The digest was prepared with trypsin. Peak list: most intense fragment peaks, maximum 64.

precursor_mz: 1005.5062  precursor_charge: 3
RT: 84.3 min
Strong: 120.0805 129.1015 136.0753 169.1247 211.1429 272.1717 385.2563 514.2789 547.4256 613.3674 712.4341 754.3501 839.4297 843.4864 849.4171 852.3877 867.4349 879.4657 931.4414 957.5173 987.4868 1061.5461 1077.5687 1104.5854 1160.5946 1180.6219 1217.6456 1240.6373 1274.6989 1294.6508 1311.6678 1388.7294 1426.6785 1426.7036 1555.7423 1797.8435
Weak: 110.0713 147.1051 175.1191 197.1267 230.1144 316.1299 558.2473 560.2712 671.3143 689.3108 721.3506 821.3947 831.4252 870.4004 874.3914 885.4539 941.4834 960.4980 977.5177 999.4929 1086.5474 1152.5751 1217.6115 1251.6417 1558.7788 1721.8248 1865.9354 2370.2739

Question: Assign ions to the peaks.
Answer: 175.1191 (y1 +R), 272.1717 (y2 +P), 385.2563 (y3 +I), 613.3674 (y5 +VE), 712.4341 (y6 +V), 957.5173 (y8 +NM), 1104.5854 (y9 +F), 1274.6989 (y11 +GI), 1388.7294 (y12 +N), 197.1267 (b2 +PV), 754.3501 (b7), 867.4349 (b8 +I), 1077.5687 (b10 +PL), 1240.6373 (b11 +Y), 1311.6678 (b12 +A), 1426.7036 (b13 +D), 1555.7423 (b14 +E), 1797.8435 (b17 +ANG), 849.4171 (b8-H2O), 211.1429 (IP internal), 560.2712 (PLYAD internal), 689.3108 (PLYADE internal), 110.0713 (immonium H), 120.0805 (immonium F), 136.0753 (immonium Y)

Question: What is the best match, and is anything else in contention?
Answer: PVSAFHDIPLYADEANGIFNMVVEIPR
How sure: 99%
Runners-up: none found